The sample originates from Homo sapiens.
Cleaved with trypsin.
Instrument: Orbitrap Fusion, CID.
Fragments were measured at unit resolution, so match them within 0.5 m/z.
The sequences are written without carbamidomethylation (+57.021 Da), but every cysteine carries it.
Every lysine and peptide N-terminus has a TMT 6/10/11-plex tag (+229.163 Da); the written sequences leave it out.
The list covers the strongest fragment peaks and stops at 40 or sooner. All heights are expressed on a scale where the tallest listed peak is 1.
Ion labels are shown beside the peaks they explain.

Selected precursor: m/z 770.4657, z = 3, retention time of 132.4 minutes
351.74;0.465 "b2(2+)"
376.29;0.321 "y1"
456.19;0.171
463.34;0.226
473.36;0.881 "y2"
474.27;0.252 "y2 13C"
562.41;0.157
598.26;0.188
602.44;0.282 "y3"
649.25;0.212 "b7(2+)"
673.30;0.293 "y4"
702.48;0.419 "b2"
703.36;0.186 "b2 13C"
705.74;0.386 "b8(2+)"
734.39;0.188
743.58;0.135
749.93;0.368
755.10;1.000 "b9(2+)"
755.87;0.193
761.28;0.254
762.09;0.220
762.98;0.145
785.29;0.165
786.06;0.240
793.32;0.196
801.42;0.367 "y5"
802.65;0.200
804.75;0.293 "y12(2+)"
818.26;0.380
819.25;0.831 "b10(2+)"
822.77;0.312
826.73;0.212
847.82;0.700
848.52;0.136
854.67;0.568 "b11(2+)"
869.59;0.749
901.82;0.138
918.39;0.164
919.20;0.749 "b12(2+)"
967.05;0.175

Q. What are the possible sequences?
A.
1. KDPPWITLVQAEPK, probability 99%

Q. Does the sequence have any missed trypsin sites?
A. Missed after K1; count 1.

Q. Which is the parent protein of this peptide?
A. MICAL-like protein 1 (MICALL1, Q8N3F8), residues 367 to 380.

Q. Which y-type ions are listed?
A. y1, y2, y3, y4, y5 and y12.

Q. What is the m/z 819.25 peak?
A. The ion b10(2+) accounts for m/z 819.25: the first 10 residues (KDPPWITLVQ), charge 2+.